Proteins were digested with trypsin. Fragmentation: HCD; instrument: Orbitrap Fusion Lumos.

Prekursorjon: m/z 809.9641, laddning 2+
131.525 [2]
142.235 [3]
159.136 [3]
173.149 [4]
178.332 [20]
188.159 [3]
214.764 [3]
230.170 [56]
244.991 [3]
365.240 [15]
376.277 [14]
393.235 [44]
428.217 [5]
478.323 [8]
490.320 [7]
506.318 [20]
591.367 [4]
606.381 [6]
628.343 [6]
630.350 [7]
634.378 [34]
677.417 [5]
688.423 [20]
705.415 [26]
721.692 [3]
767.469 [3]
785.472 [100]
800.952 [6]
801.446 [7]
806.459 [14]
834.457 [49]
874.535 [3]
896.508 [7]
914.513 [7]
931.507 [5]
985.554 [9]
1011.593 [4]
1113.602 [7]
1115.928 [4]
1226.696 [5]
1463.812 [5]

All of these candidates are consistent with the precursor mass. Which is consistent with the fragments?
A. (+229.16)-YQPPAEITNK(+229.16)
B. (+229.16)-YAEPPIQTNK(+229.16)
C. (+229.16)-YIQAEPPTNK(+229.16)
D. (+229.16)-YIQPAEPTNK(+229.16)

(C)
Matched fragment ions of the b and y series: 5 for A, 5 for B, 15 for C and 11 for D.

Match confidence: secure
Fragment annotation: 230.17 tag ion, 365.24 a1+, 376.28 y1+, 393.24 b1+, 478.32 a2+, 490.32 y2+, 506.32 b2+, 591.37 y3+, 606.38 a3+, 634.38 b3+, 677.42 a4+, 688.42 y4+, 705.42 b4+, 767.47 y5-H2O+, 785.47 y5+, 801.45 prec-NH3++, 806.46 a5+, 834.46 b5+, 896.51 y6-H2O+, 914.51 y6+, 931.51 b6+, 985.55 y7+, 1113.60 y8+, 1226.70 y9+